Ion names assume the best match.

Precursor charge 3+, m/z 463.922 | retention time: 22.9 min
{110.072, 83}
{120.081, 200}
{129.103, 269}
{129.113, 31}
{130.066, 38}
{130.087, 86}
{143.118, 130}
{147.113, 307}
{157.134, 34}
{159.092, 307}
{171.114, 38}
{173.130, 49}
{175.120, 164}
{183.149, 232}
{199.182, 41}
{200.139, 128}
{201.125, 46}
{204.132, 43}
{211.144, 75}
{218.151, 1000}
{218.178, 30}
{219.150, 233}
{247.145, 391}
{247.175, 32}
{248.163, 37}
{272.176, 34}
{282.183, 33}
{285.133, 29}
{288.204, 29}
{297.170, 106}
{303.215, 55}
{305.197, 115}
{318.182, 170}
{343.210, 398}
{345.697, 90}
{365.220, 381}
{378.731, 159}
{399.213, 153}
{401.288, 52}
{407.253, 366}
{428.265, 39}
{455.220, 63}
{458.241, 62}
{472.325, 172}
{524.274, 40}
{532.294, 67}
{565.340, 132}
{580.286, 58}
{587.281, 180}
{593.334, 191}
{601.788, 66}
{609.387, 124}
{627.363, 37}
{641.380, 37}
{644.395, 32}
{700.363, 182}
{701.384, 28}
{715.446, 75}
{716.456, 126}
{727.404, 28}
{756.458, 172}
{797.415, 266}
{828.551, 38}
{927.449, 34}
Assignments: y1 175.12, y3 343.21, y4 458.24, y5 587.28, y6 700.36, y7 797.42, y7 2+ 399.21, b3 407.25, b3 2+ 204.13, b4 593.33, b4 2+ 297.17, b5 2+ 345.70, b8 2+ 524.27, a1 129.11, a4 565.34, immonium H 110.07, immonium W 159.09
Match: RIHWPLEDPAR, high
Modified residues: none | Chemical formula: C63H96N20O16 | Share of listed intensity explained: 33% | Bonds covered: 7 of 10 | Measured neutral mass: 1388.744 Da

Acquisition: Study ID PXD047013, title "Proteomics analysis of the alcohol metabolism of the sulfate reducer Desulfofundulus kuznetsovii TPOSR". Material from Desulfofundulus sp. TPOSR was analysed. Experimental condition: strain: TPOSR (DSM 110707); genome: GCF_011393055.1; material: cells; treatment: lactate (20 mM) as electron donor; time: mid-exponential phase. Cleavage enzyme: trypsin. The measurements used Orbitrap Exploris 480 as the mass spectrometer and HCD for fragmentation.